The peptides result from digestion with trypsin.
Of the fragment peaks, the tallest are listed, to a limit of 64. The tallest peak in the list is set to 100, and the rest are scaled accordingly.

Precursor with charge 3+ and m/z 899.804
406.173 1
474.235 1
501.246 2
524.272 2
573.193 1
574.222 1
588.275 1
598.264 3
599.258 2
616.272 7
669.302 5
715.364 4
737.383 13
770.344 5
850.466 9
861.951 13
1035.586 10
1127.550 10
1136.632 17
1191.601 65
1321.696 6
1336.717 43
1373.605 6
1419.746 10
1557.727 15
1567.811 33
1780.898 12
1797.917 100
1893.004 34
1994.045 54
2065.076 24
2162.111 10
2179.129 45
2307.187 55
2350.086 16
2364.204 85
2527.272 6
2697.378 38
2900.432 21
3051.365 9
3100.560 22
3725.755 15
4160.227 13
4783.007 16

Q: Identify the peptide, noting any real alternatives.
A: {"IGYGGANATGIATVDAETGKINVYDVK": "firm, 99%"}

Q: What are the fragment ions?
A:
b(6)-H2O 501.246
y(4) 524.272
b(7)-NH3 616.272
y(6) 737.383
y(7) 850.466
y(16)^2+ 861.951
y(9) 1035.586
y(10) 1136.632
y(12) 1336.717
y(18) 1893.004
y(19) 1994.045
y(20) 2065.076
y(21)-NH3 2162.111
y(21) 2179.129
y(23) 2307.187
y(24) 2364.204
y(25) 2527.272
parent 2697.378

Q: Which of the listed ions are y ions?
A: y4, y6, y7, y9, y10, y12, y16, y18, y19, y20, y21, y23, y24 and y25.

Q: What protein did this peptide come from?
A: Membrane protein (CD630_20560, Q188C6), residues 254 to 280.

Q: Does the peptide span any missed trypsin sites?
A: Yes: after K20 (1 in all).

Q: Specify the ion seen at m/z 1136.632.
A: The peak at m/z 1136.632 is y(10): the last 10 residues (TGKINVYDVK), charge 1+.